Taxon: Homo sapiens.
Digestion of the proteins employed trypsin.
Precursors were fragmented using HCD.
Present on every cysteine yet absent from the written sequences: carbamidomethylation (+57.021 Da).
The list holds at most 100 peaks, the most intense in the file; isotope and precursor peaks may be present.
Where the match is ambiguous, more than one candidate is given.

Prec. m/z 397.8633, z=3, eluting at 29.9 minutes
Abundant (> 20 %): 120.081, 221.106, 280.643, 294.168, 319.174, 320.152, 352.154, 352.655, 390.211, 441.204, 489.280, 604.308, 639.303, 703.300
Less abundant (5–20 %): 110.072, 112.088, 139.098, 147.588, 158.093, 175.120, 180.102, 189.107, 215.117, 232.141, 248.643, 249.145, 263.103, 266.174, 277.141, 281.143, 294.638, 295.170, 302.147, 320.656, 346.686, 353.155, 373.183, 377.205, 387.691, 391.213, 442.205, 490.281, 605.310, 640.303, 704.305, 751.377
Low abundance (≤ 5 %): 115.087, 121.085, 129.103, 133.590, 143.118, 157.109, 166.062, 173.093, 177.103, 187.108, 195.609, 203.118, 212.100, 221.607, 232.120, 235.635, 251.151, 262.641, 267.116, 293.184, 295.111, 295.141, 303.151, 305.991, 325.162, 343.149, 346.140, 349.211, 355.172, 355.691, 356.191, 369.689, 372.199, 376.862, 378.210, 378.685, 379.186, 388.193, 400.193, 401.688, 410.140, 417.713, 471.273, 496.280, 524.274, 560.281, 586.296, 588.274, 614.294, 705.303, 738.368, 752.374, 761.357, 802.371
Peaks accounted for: {"110.072": "H immonium", "112.088": "R-NH3 immonium", "120.081": "F immonium", "121.085": "F immonium 13C", "147.588": "b2++", "157.109": "y1-H2O+", "158.093": "y1-NH3+", "175.120": "y1+", "195.609": "y4++", "212.100": "b3-H2O++", "215.117": "y2-NH3+", "221.106": "b3++", "221.607": "b3++ 13C", "232.141": "y2+", "263.103": "internal FD", "266.174": "a2+", "267.116": "internal M(+15.99)F-CO", "277.141": "b2-NH3+", "294.168": "b2+", "294.638": "b4++", "295.111": "internal M(+15.99)F", "295.141": "b4++ 13C", "302.147": "y3-NH3+", "303.151": "y3-NH3+ 13C", "319.174": "y3+", "343.149": "b5-H2O++", "352.154": "b5++", "352.655": "b5++ 13C", "353.155": "b5++ 13C2", "372.199": "y4-H2O+", "373.183": "y4-NH3+", "377.205": "b3-CH4SO+", "378.210": "b3-CH4SO+ 13C", "390.211": "y4+", "391.213": "y4+ 13C", "401.688": "b6++", "410.140": "internal M(+15.99)FD", "441.204": "b3+", "442.205": "b3+ 13C", "471.273": "y5-H2O+", "489.280": "y5+", "490.281": "y5+ 13C", "524.274": "b4-CH4SO+", "560.281": "a4+", "586.296": "y6-H2O+", "588.274": "b4+", "604.308": "y6+", "605.310": "y6+ 13C", "639.303": "b5-CH4SO+", "640.303": "b5-CH4SO+ 13C", "703.300": "b5+", "704.305": "b5+ 13C", "705.303": "b5+ 13C2", "738.368": "b6-CH4SO+", "751.377": "y7+", "752.374": "y7+ 13C", "802.371": "b6+"}
Putative peptide: RHM(+15.99)FDVASGR [99%]
Modifications: oxidation on M3
Explained intensity: 79%
Backbone bonds with an ion: 8 of 9
Source protein: Spermatogenesis-associated protein 20 (SPATA20, Q8TB22)
Residues: 541-550
Species: Homo sapiens
Measured neutral mass: 1190.568 Da
Order taken from the database: R1-H2